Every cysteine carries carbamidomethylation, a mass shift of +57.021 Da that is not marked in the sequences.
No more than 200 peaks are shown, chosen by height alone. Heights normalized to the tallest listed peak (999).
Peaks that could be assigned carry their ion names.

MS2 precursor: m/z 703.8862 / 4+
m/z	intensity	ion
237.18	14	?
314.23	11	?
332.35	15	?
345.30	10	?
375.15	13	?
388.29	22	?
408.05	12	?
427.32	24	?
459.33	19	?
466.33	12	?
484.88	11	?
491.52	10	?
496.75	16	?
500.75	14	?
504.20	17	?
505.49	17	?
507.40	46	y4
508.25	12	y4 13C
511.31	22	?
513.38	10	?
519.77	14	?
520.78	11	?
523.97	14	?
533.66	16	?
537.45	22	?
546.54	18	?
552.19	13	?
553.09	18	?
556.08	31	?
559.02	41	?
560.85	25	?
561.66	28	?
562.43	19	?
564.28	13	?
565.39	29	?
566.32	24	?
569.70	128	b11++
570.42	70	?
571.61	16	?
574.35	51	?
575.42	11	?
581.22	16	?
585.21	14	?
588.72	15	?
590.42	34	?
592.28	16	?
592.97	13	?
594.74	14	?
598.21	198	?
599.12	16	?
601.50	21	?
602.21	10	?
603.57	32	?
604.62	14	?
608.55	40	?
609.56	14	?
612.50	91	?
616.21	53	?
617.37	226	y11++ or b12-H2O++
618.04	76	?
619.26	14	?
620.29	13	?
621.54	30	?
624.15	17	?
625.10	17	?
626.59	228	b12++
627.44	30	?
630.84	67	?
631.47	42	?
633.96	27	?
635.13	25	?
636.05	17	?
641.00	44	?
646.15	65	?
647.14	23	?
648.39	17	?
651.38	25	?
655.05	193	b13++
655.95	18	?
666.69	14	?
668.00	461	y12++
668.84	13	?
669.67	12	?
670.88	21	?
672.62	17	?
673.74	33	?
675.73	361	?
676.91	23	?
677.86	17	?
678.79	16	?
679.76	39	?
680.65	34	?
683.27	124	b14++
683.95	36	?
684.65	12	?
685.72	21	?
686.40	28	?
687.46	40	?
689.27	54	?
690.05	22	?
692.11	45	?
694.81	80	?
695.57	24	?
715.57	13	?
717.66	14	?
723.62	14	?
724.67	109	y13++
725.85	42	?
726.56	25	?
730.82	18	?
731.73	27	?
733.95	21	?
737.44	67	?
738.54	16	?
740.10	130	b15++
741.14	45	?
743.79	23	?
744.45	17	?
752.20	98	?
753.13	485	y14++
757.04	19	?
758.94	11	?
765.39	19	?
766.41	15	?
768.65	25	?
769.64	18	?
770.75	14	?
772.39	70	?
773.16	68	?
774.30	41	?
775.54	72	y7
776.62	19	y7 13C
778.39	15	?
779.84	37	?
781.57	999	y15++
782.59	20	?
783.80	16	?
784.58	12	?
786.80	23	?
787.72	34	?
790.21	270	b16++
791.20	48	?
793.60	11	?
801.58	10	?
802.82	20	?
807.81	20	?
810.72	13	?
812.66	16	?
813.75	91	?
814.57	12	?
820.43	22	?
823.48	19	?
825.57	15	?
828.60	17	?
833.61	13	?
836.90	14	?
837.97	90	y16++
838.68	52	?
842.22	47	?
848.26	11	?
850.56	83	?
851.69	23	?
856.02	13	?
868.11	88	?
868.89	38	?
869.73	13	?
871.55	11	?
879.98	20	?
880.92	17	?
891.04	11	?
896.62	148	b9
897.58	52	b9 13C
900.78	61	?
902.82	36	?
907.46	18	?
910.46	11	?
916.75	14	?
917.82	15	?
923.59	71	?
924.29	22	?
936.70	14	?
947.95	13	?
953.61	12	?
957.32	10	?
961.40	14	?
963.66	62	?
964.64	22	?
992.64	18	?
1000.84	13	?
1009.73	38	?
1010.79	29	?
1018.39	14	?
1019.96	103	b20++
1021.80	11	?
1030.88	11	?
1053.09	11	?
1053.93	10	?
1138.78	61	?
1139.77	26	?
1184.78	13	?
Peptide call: ALEHLGFGALELGGITPK(+8)PQPGNPQPR(+10)
Confidence in the match: very strong
Modifications: a heavy SILAC label on K18 and a heavy SILAC label on R27; Calculated mass: 2811.5151 Da; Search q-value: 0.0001; Protein match: Dihydroorotate dehydrogenase (quinone) (pyrD, A0A0H3KAP8); Position in protein: 77-103; Taxon: Staphylococcus aureus; Stretches of unproven order: A1-A9, L10-E11, P17-Q20, P21-N23, P24-R27

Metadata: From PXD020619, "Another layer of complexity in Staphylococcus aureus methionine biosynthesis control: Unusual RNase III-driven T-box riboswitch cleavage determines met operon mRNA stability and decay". Species of origin: Staphylococcus aureus subsp. aureus str. Newman. Digestion was done with trypsin. Note that fragmentation was by CID. MS2 resolution: low (0.5 m/z tolerance).